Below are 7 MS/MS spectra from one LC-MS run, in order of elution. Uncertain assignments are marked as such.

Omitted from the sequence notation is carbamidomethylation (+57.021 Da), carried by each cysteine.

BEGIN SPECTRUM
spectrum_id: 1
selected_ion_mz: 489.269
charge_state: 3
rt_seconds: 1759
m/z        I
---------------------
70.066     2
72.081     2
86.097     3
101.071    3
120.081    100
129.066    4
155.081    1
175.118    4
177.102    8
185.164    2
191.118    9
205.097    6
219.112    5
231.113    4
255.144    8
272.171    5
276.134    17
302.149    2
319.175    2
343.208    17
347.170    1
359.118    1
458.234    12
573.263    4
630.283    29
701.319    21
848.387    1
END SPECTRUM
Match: GAAQAGFLPGPAGVPR (long shot)
Assigned peaks: 70.07 = P immonium | 72.08 = V immonium | 86.10 = L/I immonium | 101.07 = a(2) | 120.08 = F immonium | 129.07 = b(2) | 155.08 = PG internal | 175.12 = y(1) | 177.10 = GF-CO internal | 205.10 = GF internal | 255.14 = y(2)-NH3 | 272.17 = y(2) | 276.13 = AGF internal

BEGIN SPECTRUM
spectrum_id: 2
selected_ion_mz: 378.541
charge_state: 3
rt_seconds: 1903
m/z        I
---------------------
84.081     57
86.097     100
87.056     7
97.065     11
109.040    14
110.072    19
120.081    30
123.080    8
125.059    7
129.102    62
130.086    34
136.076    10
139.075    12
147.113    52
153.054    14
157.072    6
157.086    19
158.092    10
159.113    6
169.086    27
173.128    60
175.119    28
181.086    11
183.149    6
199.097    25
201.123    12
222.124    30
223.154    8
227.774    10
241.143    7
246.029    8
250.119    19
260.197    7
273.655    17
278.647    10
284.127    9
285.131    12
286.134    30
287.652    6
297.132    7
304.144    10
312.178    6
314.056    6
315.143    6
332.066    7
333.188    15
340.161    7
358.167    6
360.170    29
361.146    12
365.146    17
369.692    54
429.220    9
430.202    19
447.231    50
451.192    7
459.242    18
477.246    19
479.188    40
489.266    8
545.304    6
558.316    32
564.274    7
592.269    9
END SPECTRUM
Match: FKGGSPLNTGR (very likely)
Mods: none
Stretches of unproven order: F1-S5, N8-G10
Assigned peaks: 84.08 = K-NH3 immonium | 86.10 = L/I immonium | 87.06 = N immonium | 120.08 = F immonium | 158.09 = y(1)-NH3 | 175.12 = y(1) | 278.65 = b(6)-H2O++ | 287.65 = b(6)++ | 429.22 = y(4)-H2O | 430.20 = y(4)-NH3 | 447.23 = y(4) | 477.25 = b(5)

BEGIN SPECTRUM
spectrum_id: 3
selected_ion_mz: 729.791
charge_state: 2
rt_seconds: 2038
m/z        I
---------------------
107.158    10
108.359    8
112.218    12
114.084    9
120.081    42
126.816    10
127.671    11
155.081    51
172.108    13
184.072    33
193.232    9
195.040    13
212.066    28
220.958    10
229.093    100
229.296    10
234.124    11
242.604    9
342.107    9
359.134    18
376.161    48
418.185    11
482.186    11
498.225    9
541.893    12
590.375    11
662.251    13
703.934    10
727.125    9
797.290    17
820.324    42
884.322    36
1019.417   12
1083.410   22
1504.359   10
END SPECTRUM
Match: unknown

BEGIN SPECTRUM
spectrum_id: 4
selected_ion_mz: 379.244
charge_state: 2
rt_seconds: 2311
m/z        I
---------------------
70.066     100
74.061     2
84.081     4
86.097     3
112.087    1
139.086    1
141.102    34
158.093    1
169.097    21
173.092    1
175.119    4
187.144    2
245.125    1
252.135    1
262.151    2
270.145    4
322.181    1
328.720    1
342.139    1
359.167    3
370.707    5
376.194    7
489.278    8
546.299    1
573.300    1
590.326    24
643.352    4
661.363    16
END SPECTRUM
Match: no reliable match

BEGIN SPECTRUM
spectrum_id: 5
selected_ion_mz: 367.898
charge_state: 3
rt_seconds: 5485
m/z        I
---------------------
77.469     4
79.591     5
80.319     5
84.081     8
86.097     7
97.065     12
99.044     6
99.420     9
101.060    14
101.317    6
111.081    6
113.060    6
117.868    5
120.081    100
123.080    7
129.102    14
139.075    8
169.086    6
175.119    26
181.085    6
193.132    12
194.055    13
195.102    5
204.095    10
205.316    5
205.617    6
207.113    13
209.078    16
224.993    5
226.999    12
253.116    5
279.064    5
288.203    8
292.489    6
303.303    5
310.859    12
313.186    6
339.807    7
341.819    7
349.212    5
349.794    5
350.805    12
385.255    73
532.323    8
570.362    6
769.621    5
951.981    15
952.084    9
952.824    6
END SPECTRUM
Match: VKGVVSFPIR (toss-up)
Assigned peaks: 84.08 = K-NH3 immonium | 86.10 = L/I immonium | 120.08 = F immonium | 175.12 = y(1) | 193.13 = y(3)++ | 288.20 = y(2) | 385.26 = y(3) | 532.32 = y(4) | 570.36 = b(6)

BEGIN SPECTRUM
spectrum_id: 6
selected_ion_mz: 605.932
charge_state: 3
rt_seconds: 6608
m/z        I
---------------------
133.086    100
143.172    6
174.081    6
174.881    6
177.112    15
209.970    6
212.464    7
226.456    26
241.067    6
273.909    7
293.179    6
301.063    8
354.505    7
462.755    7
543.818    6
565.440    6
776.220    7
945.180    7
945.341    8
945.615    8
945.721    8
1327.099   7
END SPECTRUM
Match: none found

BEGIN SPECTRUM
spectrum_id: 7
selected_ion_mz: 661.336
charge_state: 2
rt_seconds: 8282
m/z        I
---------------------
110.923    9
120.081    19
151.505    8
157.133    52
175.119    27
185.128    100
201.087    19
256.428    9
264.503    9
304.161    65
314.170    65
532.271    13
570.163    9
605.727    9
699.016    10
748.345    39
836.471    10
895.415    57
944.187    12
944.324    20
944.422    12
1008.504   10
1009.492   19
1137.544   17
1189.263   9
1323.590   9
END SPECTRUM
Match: IAELFSELDER (near certain)
Mods: none
Stretches of unproven order: I1-A2, S6-E7, L8-D9
Assigned peaks: 120.08 = F immonium | 157.13 = a(2) | 175.12 = y(1) | 185.13 = b(2) | 201.09 = AE internal | 304.16 = y(2) | 314.17 = b(3) | 532.27 = y(4) | 748.35 = y(6) | 895.42 = y(7) | 1008.50 = y(8) | 1137.54 = y(9)

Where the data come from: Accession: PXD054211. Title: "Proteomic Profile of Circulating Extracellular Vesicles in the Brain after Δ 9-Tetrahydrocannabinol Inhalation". The sample was taken from Rattus norvegicus. CSF EVs isolated by size-exclusion columns, lysed in RIPA, chloroform/methanol precipitated, reduced, alkylated, trypsin digested, C18 desalted; nanoLC-MS/MS on Q Exactive HF-X with HCD, label-free quantitation, triplicate injections. The sample: strain: Wistar; material: cerebrospinal fluid extracellular vesicles; extract: size-exclusion EV isolation, RIPA lysis, tryptic digest. Protease used: trypsin. The mass spectrometer was Q Exactive HF-X.